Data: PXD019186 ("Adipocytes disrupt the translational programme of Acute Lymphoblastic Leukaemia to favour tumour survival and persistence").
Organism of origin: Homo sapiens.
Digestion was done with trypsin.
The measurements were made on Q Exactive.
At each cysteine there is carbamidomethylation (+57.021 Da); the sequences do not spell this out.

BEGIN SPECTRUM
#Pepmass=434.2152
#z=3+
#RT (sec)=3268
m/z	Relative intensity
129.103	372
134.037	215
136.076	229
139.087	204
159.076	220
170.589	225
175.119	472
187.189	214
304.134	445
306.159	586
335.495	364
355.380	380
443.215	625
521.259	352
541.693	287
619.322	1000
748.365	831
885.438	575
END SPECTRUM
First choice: ASTGVHEALEMR
Confidence: 0.99
Other contenders: n/a
Theoretical neutral mass: 1299.6241 Da
Precursor error: -0.3 ppm
Matched intensity: 54%
Bonds covered: 7 of 11
Protein: Enolase 1 (ENO1, P00924)
Position in protein: 39-50
Measured neutral mass: 1299.624 Da
Peptide ends: one end was not made by the enzyme
Ion assignments: 175.119: y1 | 306.159: y2 | 619.322: y5 | 748.365: y6 | 443.215: y7++ | 521.259: y9++ | 159.076: b2